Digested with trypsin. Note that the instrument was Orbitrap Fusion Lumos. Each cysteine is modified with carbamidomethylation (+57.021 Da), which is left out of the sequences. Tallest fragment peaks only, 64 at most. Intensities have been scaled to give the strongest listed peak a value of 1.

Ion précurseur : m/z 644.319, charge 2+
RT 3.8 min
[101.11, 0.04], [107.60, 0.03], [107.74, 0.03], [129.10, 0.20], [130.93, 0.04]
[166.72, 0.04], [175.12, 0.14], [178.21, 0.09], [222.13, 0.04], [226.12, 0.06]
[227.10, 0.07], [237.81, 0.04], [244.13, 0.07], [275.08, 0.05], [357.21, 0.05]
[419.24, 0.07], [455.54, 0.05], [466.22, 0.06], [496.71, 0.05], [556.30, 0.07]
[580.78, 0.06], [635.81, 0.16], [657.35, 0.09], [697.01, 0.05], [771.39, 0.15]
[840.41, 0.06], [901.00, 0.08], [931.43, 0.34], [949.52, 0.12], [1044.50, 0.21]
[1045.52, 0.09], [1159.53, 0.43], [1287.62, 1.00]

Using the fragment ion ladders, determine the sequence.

Converting the precursor at m/z 644.319 (2+) to neutral mass gives 1286.623 Da.

y series (read from the C-terminus; start 19.018, water plus a proton):
y1 175.12: +156.10 = R
y3 419.24: +244.12 = tentatively F + P, or L/I + M, order unknown
y4 556.30: +137.06 = H
y5 657.35: +101.05 = T
y6 771.39: +114.04 = N
y7 931.43: +160.04 = C(+57.02)
y8 1044.50: +113.07 = L/I
y9 1159.53: +115.03 = D
Spacing between the final y ion and MH+: 128.10 = K

b ions read from the N-terminal end; the starting point is a proton (1.007):
b2 244.13: +243.12 = tentatively D + K, or R + S, order unknown
b3 357.21: +113.08 = L/I

Putting the steps together: KDLCNTH[gap 244.12]R. This is not a full sequence. L = Leu or Ile.

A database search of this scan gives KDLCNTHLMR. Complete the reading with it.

LM weighs 244.125, for the gap of 244.12.
Total: 1286.622 Da calculated, 1286.623 Da from the precursor.

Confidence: firm, 99%
Fragment annotation: 101.11: a1, 175.12: y1, 226.12: b2-H2O, 227.10: b2-NH3, 244.13: b2, 357.21: b3, 419.24: y3, 466.22: y7++, 556.30: y4, 635.81: precursor-NH3++, 657.35: y5, 771.39: y6, 931.43: y7, 1044.50: y8, 1159.53: y9